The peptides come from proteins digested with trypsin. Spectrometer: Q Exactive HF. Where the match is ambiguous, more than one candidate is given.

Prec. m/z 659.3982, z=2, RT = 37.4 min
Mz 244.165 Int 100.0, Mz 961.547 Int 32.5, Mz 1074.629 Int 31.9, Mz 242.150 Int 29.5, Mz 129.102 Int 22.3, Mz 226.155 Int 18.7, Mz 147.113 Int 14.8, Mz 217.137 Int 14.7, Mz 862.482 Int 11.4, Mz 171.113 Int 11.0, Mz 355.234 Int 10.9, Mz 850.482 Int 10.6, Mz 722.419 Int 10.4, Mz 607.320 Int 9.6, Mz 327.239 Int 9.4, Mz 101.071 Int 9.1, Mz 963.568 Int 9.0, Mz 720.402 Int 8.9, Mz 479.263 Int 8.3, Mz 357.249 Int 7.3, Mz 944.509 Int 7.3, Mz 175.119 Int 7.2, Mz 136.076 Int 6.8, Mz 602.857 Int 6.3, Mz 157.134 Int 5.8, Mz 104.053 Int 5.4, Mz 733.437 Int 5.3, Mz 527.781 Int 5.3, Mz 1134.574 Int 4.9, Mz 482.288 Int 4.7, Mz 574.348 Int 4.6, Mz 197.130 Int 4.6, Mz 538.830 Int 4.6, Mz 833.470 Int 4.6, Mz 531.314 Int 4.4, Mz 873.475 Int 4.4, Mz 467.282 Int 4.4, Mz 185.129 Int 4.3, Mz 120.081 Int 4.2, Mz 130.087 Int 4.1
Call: LGALLQHEVLPK
Posterior probability: 0.99
Lower-ranked matches: -
PTMs: none
Chemical formula: C61H104N16O16
Mass error: +0.2 ppm
Explained intensity: 82%
Bonds covered: 11 of 11
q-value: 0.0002
Order not shown by the fragments: none
Peak assignments: [(101.071, "imm(Q)"), (129.102, "y1-H2O"), (130.087, "y1-NH3"), (147.113, "y1"), (157.134, "int. AL-CO"), (171.113, "b2"), (185.129, "int. AL"), (226.155, "y2-H2O"), (242.150, "b3"), (244.165, "y2"), (327.239, "a4"), (355.234, "b4"), (357.249, "y3"), (479.263, "int. HEVL"), (482.288, "y8++"), (538.830, "y9++"), (574.348, "y10++"), (602.857, "y11++"), (722.419, "y6"), (733.437, "b7"), (850.482, "y7"), (862.482, "b8"), (944.509, "b9-NH3"), (961.547, "b9"), (963.568, "y8"), (1074.629, "b10")]